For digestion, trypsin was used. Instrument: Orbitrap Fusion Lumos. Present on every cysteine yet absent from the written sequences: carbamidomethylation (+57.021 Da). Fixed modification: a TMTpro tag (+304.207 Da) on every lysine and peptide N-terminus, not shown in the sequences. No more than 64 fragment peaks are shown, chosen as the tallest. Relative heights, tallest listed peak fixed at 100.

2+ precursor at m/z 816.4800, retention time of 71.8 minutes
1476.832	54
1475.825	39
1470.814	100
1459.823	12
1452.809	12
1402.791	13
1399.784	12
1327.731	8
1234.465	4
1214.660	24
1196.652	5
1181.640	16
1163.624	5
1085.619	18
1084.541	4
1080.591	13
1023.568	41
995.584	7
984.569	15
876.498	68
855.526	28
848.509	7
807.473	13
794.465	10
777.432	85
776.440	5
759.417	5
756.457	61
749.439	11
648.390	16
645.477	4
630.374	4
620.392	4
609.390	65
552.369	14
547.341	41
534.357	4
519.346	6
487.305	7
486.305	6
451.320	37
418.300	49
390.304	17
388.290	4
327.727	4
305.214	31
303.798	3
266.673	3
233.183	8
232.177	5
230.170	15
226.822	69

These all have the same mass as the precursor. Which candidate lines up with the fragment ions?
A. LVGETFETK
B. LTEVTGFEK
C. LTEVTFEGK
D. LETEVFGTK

D, that is, LETEVFGTK.

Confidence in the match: 99%
Ions assigned:
305.214  tag ion
390.304  a1
418.300  b1
451.320  y1
519.346  a2
534.357  y2-H2O
547.341  b2
552.369  y2
609.390  y3
620.392  a3
630.374  b3-H2O
648.390  b3
749.439  a4
756.457  y4
759.417  b4-H2O
777.432  b4
807.473  p-H2O++
848.509  a5
855.526  y5
876.498  b5
984.569  y6
1023.568  b6
1080.591  b7
1085.619  y7
1163.624  b8-H2O
1181.640  b8
1196.652  y8-H2O
1214.660  y8